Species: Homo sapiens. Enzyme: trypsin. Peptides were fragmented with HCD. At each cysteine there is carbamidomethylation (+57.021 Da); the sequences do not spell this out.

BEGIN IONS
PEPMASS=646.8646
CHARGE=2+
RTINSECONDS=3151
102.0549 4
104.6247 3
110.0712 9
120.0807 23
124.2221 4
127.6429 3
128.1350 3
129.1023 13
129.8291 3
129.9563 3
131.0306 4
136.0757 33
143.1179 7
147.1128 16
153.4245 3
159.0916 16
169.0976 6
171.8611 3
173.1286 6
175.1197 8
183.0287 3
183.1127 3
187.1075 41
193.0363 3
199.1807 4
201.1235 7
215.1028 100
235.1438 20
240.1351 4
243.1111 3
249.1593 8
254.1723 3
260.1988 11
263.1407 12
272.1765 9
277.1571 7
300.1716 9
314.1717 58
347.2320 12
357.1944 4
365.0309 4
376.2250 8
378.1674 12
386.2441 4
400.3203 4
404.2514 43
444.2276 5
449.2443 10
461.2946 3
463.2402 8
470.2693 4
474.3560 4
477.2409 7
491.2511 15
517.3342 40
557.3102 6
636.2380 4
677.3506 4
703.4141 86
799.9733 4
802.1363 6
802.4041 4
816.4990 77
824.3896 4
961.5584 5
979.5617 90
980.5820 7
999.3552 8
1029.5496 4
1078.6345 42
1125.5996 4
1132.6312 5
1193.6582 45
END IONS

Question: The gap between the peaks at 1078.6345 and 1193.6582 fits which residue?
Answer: The match is aspartate (D): gap 115.0237, residue mass 115.0269.

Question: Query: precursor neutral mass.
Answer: It is 1291.715 Da, since (m/z − 1.00728) × 2 gives that value.

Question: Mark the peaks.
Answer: y1 (147.11), y2 (260.20), y3 (347.23), y4 (404.25), y5 (517.33), y6 (703.41), y7 (816.50), y8 (979.56), y9 (1078.63), y10 (1193.66), b2 (215.10), b3 (314.17), y1-H2O (129.10), y4-H2O (386.24), y8-H2O (961.56), a2 (187.11), SI-CO internal (173.13), SI-H2O internal (183.11), SI internal (201.12), VY-CO internal (235.14), YL-CO internal (249.16), VY internal (263.14), LW-CO internal (272.18), YL internal (277.16), LW internal (300.17), WLG internal (357.19), VYL internal (376.23), DVY internal (378.17), WLGS internal (444.23), DVYL internal (491.25), imm. Y (136.08), imm. W (159.09)

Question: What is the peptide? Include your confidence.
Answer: VDVYLWLGSIK
Estimated confidence: 0.99
Not ruled out: n/a

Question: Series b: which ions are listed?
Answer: b2 and b3.

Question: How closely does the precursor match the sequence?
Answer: m/z calculated: 646.8661. Resulting error: -2.3 ppm.